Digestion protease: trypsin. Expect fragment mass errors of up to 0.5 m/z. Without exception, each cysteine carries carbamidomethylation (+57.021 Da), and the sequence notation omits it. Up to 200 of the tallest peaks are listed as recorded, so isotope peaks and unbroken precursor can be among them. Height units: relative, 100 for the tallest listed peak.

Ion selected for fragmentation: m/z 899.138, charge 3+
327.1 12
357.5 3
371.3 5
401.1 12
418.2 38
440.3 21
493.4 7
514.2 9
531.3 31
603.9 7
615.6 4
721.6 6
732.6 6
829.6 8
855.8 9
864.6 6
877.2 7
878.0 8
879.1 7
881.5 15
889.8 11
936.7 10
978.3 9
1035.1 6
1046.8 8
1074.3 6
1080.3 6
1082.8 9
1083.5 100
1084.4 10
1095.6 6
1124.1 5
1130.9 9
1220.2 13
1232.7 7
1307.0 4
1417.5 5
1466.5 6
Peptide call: CPCLPLLSPSLLDVPCRLNEITK
Certainty: 90%
Share of listed intensity explained: 58%
Bond coverage: 9 of 22
Ion assignments: [(1083.5, "y19^2"), (418.2, "b3"), (531.3, "b4"), (1220.2, "y21^2"), (401.1, "b3-NH3"), (978.3, "y17^2"), (1130.9, "y20-H2O^2 or y9"), (829.6, "y14^2"), (1046.8, "b18^2"), (878.0, "y15^2"), (1035.1, "y18^2"), (1074.3, "y19-H2O^2"), (371.3, "b6^2"), (615.6, "y10^2")]